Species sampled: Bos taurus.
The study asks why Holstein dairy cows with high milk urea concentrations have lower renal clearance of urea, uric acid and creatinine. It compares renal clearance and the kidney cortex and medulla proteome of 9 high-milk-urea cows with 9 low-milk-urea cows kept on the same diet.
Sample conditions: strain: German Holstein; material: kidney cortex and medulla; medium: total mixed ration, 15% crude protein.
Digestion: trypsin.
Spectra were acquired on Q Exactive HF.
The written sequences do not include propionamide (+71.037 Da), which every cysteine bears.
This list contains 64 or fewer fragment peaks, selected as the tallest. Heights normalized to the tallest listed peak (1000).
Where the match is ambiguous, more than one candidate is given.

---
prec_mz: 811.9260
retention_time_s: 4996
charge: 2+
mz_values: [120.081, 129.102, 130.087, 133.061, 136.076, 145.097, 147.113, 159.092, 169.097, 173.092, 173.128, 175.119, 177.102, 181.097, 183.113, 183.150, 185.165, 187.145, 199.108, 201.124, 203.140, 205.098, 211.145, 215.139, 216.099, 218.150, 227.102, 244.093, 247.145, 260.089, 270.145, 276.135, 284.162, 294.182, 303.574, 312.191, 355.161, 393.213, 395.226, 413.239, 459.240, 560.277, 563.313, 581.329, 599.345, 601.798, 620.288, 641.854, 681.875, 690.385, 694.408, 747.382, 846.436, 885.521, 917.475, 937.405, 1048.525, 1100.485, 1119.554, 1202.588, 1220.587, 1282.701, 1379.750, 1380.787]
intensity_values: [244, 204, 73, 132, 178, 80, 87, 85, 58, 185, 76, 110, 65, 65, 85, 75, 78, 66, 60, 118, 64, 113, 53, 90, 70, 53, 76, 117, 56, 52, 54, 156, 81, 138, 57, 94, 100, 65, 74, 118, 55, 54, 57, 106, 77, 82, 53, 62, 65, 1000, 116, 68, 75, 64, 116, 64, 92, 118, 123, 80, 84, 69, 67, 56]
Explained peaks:
203.140 y(2) +AL
393.213 b(3) +KYT
846.436 b(7)
917.475 b(8) +A
459.240 b(8) 2+
1048.525 b(9) +M
1119.554 b(10) +A
560.277 b(10) 2+
1220.587 b(11) +T
1202.588 b(11)-H2O
601.798 b(11)-H2O 2+
136.076 immonium Y
Top candidate: KYTPEQVAMATVTAL (0.99)
Molecular formula: C72H119N17O23S
Calculated mass: 1621.8385 Da
Precursor mass error: -0.7 ppm
Neutral mass: 1621.837 Da